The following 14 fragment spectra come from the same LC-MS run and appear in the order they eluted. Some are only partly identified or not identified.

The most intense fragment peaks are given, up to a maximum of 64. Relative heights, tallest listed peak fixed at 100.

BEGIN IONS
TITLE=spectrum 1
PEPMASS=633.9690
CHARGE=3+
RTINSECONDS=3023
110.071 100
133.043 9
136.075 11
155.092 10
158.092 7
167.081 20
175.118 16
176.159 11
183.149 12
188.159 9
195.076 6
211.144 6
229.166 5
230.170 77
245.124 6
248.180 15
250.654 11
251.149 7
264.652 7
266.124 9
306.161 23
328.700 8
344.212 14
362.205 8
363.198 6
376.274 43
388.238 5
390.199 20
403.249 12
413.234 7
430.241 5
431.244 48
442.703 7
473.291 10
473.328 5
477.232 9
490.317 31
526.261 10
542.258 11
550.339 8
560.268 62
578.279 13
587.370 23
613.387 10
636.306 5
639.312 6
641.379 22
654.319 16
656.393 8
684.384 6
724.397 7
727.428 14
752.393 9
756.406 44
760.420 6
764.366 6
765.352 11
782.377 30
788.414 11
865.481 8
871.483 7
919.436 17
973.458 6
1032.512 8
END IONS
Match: (tmt)-C(cam)ST(ph)PLLHQQYTSR (0.98)
Bond coverage: 9 of 12
Labelled peaks:
110.071  imm(H)
133.043  imm(C(cam))
136.075  imm(Y)
158.092  y1-17
175.118  y1
230.170  whole tag
245.124  y2-17
362.205  a1
363.198  y3
390.199  b1
477.232  b2
526.261  y4
560.268  b3-98
636.306  y5-18
654.319  y5
764.366  y6-18
765.352  y6-17
782.377  y6
919.436  y7
1032.512  y8

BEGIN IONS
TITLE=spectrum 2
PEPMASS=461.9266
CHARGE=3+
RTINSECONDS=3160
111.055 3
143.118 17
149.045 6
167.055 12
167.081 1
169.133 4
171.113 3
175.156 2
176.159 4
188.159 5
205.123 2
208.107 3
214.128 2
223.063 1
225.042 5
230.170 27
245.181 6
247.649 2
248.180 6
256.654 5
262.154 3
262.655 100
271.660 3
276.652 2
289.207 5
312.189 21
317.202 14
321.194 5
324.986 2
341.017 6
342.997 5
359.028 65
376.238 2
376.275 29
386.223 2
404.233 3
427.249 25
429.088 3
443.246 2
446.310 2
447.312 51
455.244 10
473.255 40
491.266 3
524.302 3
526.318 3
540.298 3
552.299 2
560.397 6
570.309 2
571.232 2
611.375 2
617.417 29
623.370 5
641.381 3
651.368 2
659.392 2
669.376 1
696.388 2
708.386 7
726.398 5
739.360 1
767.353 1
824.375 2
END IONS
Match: (tmt)-SSS(ph)PVGLAK(tmt) (0.98)
Bond coverage: 7 of 8
Labelled peaks:
230.170  whole tag
289.207  a1
317.202  b1
376.238  a2
376.275  y1
386.223  b2-18
404.233  b2
447.312  y2
473.255  b3-98
560.397  y3
570.309  b4-98
571.232  b3
617.417  y4
669.376  b5-98
726.398  b6-98
739.360  a5
767.353  b5
824.375  b6

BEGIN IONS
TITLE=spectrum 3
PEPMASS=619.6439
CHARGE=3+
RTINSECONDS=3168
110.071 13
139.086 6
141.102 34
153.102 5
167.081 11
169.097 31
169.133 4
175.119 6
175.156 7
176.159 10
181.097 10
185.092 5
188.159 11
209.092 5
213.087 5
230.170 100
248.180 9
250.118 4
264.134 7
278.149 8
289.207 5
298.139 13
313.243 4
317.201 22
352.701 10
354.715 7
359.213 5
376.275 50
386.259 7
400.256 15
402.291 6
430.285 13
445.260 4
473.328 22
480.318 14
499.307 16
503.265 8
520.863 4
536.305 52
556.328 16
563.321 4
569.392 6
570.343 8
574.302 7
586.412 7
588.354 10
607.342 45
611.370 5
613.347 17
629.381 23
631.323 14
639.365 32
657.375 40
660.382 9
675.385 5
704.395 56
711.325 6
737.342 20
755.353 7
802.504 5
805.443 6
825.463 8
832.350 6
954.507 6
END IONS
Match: (tmt)-SIS(ph)GTPAETPAC(cam)K(tmt) (0.90); or (tmt)-SISGT(ph)PAETPAC(cam)K(tmt) (0.05)
Bond coverage: 9 of 12
Labelled peaks (best match):
141.102  internal PA-28
169.097  internal PA
230.170  whole tag
289.207  a1
298.139  internal PAE
317.201  b1
352.701  y4^2
376.275  y1
402.291  a2
430.285  b2
499.307  b3-98
503.265  y7^2
536.305  y2
556.328  b4-98
607.342  y3
657.375  b5-98
704.395  y4
737.342  b5-18
755.353  b5
805.443  y5
825.463  b7-98
954.507  b8-98

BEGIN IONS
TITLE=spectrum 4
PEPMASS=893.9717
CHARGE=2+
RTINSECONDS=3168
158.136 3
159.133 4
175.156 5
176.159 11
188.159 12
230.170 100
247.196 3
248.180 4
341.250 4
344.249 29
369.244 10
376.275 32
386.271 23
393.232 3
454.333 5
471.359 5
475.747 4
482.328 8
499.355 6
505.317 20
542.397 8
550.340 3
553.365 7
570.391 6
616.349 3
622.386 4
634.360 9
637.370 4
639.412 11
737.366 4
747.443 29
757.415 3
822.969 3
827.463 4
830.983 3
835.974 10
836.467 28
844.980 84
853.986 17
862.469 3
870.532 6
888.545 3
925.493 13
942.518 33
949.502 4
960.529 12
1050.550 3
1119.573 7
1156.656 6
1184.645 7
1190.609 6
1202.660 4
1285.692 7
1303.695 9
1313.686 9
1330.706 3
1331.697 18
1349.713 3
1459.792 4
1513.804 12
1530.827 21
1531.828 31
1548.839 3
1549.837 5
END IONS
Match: (tmt)-RLAS(ph)TSDIEEK(tmt) (0.95)
Bond coverage: 10 of 10
Labelled peaks:
230.170  whole tag
376.275  y1
386.271  b1
471.359  a2
482.328  b2-17
499.355  b2
505.317  y2
542.397  a3
553.365  b3-17
570.391  b3
616.349  y3-18
634.360  y3
639.412  b4-98
747.443  y4
844.980  precursor-98^2
862.469  y5
942.518  b7-98
949.502  y6
1050.550  y7
1119.573  y8-98
1184.645  b9-98
1190.609  y9-98
1303.695  y10-98
1313.686  b10-98

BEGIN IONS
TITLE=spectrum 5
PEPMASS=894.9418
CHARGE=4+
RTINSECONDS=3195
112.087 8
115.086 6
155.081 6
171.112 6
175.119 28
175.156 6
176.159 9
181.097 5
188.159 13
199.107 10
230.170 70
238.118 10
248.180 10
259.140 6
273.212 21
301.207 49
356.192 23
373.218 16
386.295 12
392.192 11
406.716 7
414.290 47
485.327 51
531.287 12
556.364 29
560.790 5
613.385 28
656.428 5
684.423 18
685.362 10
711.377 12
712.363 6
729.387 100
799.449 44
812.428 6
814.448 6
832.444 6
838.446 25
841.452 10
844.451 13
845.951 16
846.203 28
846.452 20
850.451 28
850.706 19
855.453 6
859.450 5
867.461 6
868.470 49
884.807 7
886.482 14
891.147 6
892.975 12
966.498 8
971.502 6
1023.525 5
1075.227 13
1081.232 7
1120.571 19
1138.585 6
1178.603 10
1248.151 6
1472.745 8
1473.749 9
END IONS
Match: (tmt)-ALAAGADSPK(tmt)T(ph)EEARPSPAPGPGT(ph)PTGTPTR (0.75); or (tmt)-ALAAGADS(ph)PK(tmt)TEEARPSPAPGPGT(ph)PTGTPTR (0.15); or (tmt)-ALAAGADSPK(tmt)TEEARPS(ph)PAPGPGT(ph)PTGTPTR (0.10)
Labelled peaks (best match):
112.087  imm(R-17)
155.081  internal PG
171.112  internal PT-28
175.119  y1
181.097  internal PT-18
199.107  internal PT
230.170  whole tag
259.140  y2-17
273.212  a1
301.207  b1
356.192  y3-17
373.218  y3
386.295  a2
406.716  y8-98^2
414.290  b2
485.327  b3
531.287  y5
556.364  b4
560.790  y12-98^2
613.385  b5
656.428  a6
684.423  b6
711.377  y7-18
712.363  y7-17
729.387  y7
799.449  b7
812.428  y8-98
841.452  b13-98^2
850.451  y18-98^2
868.470  b8-18
886.482  b8
966.498  y10-98
1023.525  y11-98
1120.571  y12-98
1472.745  y16-98
1473.749  y16-98 13C

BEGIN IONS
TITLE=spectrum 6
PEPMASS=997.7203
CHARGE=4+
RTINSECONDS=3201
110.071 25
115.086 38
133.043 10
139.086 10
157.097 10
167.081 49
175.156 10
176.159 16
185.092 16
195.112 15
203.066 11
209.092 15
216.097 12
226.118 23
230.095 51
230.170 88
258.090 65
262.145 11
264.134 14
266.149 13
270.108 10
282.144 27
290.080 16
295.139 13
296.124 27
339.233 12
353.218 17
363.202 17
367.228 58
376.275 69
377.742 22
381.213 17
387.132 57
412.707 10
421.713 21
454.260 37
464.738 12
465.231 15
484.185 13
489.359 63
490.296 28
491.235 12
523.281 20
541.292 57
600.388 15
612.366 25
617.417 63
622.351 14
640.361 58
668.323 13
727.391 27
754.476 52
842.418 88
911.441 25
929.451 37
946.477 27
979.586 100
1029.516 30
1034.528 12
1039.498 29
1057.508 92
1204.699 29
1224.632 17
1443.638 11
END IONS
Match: (tmt)-HSSVSDSQPC(cam)EPPSVGTEYSQGAS(ph)PQPQHQLK(tmt) (0.45); or (tmt)-HSSVSDSQPC(cam)EPPS(ph)VGTEYSQGASPQPQHQLK(tmt) (0.15); or (tmt)-HSSVSDSQPC(cam)EPPSVGTEYS(ph)QGASPQPQHQLK(tmt) (0.15); or (tmt)-HSSVSDSQPC(cam)EPPSVGT(ph)EYSQGASPQPQHQLK(tmt) (0.10)
Labelled peaks (best match):
110.071  imm(H)
133.043  imm(C(cam))
157.097  internal VG
167.081  internal PS-18
185.092  internal PS
195.112  internal PP
203.066  internal SD
216.097  internal SQ
226.118  internal QP
230.095  internal PC(cam)-28
230.170  whole tag
258.090  internal PC(cam)
262.145  b3-18^2
264.134  internal PPS-18
282.144  internal PPS
290.080  internal C(cam)E
339.233  a1
367.228  b1
376.275  y1
377.742  y4^2
381.213  internal PPSV
387.132  internal PC(cam)E
412.707  b6-18^2
421.713  b6^2
454.260  b2
465.231  b7^2
484.185  internal PC(cam)EP
489.359  y2
490.296  y6^2
491.235  internal QPQH
523.281  b3-18
541.292  b3
600.388  y3-17
612.366  a4
617.417  y3
622.351  b4-18
640.361  b4
727.391  b5
754.476  y4
842.418  b6
911.441  b7-18
929.451  b7
979.586  y6
1029.516  a8
1039.498  b8-18
1057.508  b8
1204.699  y8
1443.638  b11

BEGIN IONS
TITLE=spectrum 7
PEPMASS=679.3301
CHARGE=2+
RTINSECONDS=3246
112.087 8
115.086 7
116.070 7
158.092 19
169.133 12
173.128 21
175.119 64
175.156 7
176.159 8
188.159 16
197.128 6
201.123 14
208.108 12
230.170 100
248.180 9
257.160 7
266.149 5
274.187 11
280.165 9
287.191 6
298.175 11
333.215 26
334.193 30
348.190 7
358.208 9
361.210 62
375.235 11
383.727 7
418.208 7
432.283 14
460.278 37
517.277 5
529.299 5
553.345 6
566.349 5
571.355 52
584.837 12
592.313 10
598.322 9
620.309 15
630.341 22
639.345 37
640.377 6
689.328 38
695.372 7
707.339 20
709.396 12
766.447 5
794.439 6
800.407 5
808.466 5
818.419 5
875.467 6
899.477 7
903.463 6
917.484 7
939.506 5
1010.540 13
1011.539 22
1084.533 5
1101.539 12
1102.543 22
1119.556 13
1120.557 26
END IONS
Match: (tmt)-MVC(cam)S(ph)PVTVR (0.98)
Bond coverage: 7 of 8
Labelled peaks:
112.087  imm(R-17)
158.092  y1-17
169.133  internal PV-28
173.128  internal VT-28
175.119  y1
197.128  internal PV
201.123  internal VT
230.170  whole tag
257.160  y2-17
274.187  y2
280.165  internal PVT-18
298.175  internal PVT
333.215  a1
358.208  y3-17
361.210  b1
375.235  y3
432.283  a2
460.278  b2
553.345  y5-18
571.355  y5
592.313  a3
620.309  b3
630.341  precursor-98^2
640.377  y6-98
689.328  b4-98
800.407  y7-98
899.477  y8-98

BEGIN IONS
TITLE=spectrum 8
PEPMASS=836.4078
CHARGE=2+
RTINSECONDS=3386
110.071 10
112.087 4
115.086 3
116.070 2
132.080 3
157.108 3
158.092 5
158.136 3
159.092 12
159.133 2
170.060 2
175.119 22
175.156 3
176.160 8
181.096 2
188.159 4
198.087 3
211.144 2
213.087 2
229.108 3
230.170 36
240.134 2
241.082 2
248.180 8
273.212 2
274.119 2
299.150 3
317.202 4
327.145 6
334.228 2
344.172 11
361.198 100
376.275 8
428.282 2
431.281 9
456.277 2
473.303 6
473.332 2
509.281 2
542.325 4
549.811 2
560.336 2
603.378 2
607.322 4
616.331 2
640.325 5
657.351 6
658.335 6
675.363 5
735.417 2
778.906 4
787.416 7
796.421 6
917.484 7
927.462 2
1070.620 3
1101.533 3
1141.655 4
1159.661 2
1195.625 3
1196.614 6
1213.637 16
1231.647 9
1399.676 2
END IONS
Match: (tmt)-SRSDIT(ph)QVDWR (0.90); or (tmt)-SRS(ph)DITQVDWR (0.05)
Bond coverage: 6 of 10
Labelled peaks (best match):
112.087  imm(R-17)
157.108  y1-18
158.092  y1-17
159.092  imm(W)
175.119  y1
230.170  whole tag
317.202  b1
344.172  y2-17
361.198  y2
456.277  b2-17
473.303  b2
542.325  b3-18
549.811  b8-98^2
560.336  b3
607.322  b9-98^2
657.351  b4-18
658.335  b4-17
675.363  b4
787.416  precursor-98^2
1101.533  y9-98
1213.637  b9-98

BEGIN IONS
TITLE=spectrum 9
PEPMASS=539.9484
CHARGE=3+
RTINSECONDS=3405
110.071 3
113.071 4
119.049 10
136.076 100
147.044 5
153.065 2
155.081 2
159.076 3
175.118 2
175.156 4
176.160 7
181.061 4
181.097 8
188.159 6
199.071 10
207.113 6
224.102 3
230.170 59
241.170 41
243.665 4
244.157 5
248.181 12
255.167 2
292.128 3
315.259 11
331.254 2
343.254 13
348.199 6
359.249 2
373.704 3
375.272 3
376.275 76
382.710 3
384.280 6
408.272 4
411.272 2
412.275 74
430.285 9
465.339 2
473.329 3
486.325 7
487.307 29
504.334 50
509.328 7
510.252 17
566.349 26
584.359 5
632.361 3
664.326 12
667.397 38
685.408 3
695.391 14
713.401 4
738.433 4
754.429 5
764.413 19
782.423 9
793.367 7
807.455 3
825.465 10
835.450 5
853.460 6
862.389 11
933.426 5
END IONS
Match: (tmt)-LS(ph)PGESAYQK(tmt) (0.99)
Bond coverage: 8 of 9
Labelled peaks:
136.076  imm(Y)
155.081  internal PG
159.076  internal SA
230.170  whole tag
244.157  y2-17^2
292.128  internal YQ
315.259  a1
343.254  b1
359.249  y1-17
376.275  y1
412.275  b2-98
486.325  y2-18
487.307  y2-17
504.334  y2
509.328  b3-98
510.252  b2
566.349  b4-98
664.326  b4
667.397  y3
695.391  b5-98
738.433  y4
782.423  b6-98
793.367  b5
807.455  y5-18
825.465  y5
853.460  b7-98
862.389  b6-18
933.426  b7-18

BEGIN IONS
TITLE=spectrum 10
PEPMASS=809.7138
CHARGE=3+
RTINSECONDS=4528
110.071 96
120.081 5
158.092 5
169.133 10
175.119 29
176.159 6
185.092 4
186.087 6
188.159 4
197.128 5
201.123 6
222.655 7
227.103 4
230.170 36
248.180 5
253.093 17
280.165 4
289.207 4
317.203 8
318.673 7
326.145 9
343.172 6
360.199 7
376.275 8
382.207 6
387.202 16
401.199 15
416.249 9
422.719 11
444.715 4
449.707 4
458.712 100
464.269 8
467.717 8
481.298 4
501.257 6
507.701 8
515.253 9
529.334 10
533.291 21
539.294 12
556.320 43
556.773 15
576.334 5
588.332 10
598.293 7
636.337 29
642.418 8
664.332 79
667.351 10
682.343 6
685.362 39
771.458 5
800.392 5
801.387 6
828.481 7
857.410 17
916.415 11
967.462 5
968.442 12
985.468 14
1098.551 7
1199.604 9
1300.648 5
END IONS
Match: (tmt)-SFS(ph)MHDLTTIQGDEPVGQR (0.90)
Bond coverage: 13 of 18
Labelled peaks:
110.071  imm(H)
120.081  imm(F)
158.092  y1-17
169.133  internal PV-28
175.119  y1
186.087  internal QG
197.128  internal PV
227.103  internal EP
230.170  whole tag
253.093  internal HD
289.207  a1
317.203  b1
343.172  y3-17
360.199  y3
382.207  internal PVGQ
401.199  b5-98^2
458.712  b6-98^2
464.269  b2
507.701  b6^2
515.253  b7-98^2
533.291  b3-98
539.294  y5-17
556.320  y5
664.332  b4-98
667.351  y6-18
685.362  y6
800.392  y7
801.387  b5-98
857.410  y8
916.415  b6-98
967.462  y9-18
968.442  y9-17
985.468  y9
1098.551  y10
1199.604  y11
1300.648  y12

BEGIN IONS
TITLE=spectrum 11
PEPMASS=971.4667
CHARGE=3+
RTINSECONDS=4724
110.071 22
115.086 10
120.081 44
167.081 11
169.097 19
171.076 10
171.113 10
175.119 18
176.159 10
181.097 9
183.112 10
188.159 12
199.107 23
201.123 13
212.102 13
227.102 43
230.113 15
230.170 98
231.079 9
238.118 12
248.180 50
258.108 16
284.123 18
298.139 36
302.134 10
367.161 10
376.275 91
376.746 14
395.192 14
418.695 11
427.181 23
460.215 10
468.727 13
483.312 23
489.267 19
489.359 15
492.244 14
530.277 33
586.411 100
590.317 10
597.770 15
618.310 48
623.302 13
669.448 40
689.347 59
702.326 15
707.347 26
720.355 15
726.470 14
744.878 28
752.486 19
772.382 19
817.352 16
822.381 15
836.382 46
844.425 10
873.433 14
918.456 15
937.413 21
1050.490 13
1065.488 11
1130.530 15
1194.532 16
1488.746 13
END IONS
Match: (tmt)-MQEAM(ox)TQEVSDVFSDTTT(ph)PIK(tmt) (0.95)
Bond coverage: 9 of 20
Labelled peaks:
120.081  imm(F)
230.170  whole tag
284.123  internal VSD-18
302.134  internal VSD
376.275  y1
489.267  b2
489.359  y2
586.411  y3
590.317  a3
618.310  b3
669.448  y4-98
689.347  b4
772.382  b5-64
836.382  b5
873.433  b6-64
1065.488  b7
1130.530  b8-64
1194.532  b8

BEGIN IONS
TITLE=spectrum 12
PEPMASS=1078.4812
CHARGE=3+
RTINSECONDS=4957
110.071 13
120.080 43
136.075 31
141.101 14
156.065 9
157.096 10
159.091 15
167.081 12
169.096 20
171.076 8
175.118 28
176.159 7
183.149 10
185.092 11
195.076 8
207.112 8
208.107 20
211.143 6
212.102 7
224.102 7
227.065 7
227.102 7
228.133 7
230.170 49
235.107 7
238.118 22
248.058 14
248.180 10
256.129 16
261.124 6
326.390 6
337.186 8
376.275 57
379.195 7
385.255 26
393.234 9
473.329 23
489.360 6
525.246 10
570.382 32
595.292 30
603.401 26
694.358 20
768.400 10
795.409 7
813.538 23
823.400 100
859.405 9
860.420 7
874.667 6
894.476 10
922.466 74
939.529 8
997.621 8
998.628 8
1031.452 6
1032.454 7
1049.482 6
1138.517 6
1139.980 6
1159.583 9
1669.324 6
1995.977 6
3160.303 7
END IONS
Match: (tmt)-YSDVEVPASVTGYSFASDGDSGTC(cam)S(ph)PLR (0.35); or (tmt)-YSDVEVPAS(ph)VTGYSFASDGDSGTC(cam)SPLR (0.20); or (tmt)-YSDVEVPASVTGYSFASDGDS(ph)GTC(cam)SPLR (0.10); or (tmt)-YSDVEVPASVTGY(ph)SFASDGDSGTC(cam)SPLR (0.05)
Labelled peaks (best match):
120.080  imm(F)
136.075  imm(Y)
175.118  y1
230.170  whole tag
238.118  internal PAS-18
256.129  internal PAS
385.255  y3
393.234  b1
595.292  b3
694.358  b4
795.409  a5
823.400  b5
859.405  y8-98
894.476  a6
922.466  b6
1031.452  y10-98
1032.454  y10-98 13C
1159.583  b9-18

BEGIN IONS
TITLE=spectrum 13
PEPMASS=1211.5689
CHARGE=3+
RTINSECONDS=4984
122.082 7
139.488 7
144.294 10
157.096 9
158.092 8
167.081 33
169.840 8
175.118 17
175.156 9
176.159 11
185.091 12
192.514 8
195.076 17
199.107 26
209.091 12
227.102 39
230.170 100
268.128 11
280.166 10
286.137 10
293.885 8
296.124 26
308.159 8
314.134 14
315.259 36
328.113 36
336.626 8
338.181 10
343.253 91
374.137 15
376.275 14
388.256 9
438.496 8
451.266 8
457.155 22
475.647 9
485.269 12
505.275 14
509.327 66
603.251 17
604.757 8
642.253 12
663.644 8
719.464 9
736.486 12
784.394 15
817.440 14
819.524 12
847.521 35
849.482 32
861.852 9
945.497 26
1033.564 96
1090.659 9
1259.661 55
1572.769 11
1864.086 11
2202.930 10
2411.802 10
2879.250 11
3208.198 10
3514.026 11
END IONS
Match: (tmt)-IPS(ph)PLQPEM(ox)QGTPDDEPSEPEPSPSTLIYR (0.90)
Bond coverage: 9 of 29
Labelled peaks:
157.096  internal PS-28
158.092  y1-17
167.081  internal PS-18
175.118  y1
185.091  internal PS
199.107  internal TP
209.091  internal PE-18
227.102  internal PE
230.170  whole tag
268.128  internal PST-18
286.137  internal PST
296.124  internal TPD-18
314.134  internal TPD
315.259  a1
328.113  internal PDD
338.181  y2
343.253  b1
374.137  internal PEM(ox)
451.266  y3
457.155  internal PDDE
509.327  b3-98
603.251  internal PS(ph)PLQ
719.464  b5-98
817.440  b5
847.521  b6-98
849.482  y7
945.497  b6
1033.564  y9
1259.661  y11

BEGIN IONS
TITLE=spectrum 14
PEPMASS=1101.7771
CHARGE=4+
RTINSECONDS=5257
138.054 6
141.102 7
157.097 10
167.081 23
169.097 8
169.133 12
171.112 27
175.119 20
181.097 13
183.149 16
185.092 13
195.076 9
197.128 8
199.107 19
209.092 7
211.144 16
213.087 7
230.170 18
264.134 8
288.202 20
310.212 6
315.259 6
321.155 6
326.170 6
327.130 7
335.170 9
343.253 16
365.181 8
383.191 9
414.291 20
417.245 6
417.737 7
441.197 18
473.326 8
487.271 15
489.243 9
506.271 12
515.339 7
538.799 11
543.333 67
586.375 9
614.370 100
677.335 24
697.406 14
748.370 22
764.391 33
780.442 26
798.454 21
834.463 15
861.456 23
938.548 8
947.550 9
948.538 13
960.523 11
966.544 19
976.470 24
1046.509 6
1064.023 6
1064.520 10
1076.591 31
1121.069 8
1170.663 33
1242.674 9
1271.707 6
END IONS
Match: (tmt)-LAEAPSPAPT(ph)PSPTPVEDLGPQTSTSPGRLS(ph)PDFAEELR (0.15); or (tmt)-LAEAPSPAPTPS(ph)PTPVEDLGPQTSTSPGRLS(ph)PDFAEELR (0.15); or (tmt)-LAEAPSPAPTPSPT(ph)PVEDLGPQTSTSPGRLS(ph)PDFAEELR (0.10); or (tmt)-LAEAPSPAPT(ph)PSPTPVEDLGPQTSTS(ph)PGRLSPDFAEELR (0.05)
Labelled peaks (best match):
141.102  internal AP-28
157.097  internal PS-28
167.081  internal PS-18
169.097  internal AP
169.133  internal PV-28
171.112  internal LG
175.119  y1
181.097  internal PT-18
185.092  internal PS
197.128  internal PV
199.107  internal PT
213.087  internal PD
230.170  whole tag
288.202  y2
315.259  a1
326.170  internal PVE
343.253  b1
383.191  internal PSPT
414.291  b2
417.245  y3
441.197  internal PVED
515.339  a3
543.333  b3
586.375  a4
614.370  b4
764.391  y6
780.442  b6-18
798.454  b6
938.548  a8
948.538  b8-18
966.544  b8
976.470  y8
1064.023  y20-98^2
1064.520  y20-98^2 13C

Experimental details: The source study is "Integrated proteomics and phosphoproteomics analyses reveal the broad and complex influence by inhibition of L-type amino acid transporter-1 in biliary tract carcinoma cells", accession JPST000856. Organism: Homo sapiens. Experimental condition: strain: KKU-100; material: biliary tract cancer cells; extract: IMAC phosphopeptide enrichment. The protease here was trypsin. The instrument in this experiment was Q Exactive.